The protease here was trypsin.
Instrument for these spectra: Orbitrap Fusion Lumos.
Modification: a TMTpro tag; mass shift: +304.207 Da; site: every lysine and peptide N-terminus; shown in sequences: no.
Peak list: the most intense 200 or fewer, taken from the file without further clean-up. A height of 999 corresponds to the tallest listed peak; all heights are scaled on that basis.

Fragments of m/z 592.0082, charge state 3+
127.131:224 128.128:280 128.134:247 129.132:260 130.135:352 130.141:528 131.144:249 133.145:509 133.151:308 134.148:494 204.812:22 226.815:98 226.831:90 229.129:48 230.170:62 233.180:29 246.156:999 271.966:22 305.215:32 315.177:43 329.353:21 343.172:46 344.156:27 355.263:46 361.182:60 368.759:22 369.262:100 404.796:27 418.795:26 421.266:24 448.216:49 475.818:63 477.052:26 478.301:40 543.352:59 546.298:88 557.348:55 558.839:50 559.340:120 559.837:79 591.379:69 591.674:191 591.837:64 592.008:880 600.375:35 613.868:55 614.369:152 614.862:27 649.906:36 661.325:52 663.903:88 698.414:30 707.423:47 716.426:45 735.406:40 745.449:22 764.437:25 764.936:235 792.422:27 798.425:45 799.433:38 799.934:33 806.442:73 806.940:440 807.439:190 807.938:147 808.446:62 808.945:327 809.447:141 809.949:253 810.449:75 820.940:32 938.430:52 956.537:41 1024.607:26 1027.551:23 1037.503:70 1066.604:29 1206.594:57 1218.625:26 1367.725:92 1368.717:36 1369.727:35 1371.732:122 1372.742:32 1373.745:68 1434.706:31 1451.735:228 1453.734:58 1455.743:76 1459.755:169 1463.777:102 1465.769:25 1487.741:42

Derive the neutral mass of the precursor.
The value is 1773.003 Da, the product of (m/z − 1.00728) and 3.

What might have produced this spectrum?
KVNYNVSN[+0.9840]AR (prob. 99%)

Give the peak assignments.
127.131: reporter ion
128.128: reporter ion
128.134: reporter ion
129.132: reporter ion
130.135: reporter ion
130.141: reporter ion
131.144: reporter ion
133.145: reporter ion
133.151: reporter ion
134.148: reporter ion
229.129: y2-NH3
246.156: y2
305.215: cleaved tag
343.172: y3-H2O
344.156: y3-NH3
361.182: y3
369.262: b1 2+
418.795: b2 2+
448.216: y4
475.818: b3 2+
557.348: b4 2+
592.008: precursor 3+
614.369: b5 2+
661.325: y6
663.903: b6 2+
698.414: b7-H2O 2+
707.423: b7 2+
764.936: b8 2+
938.430: y8
1037.503: y9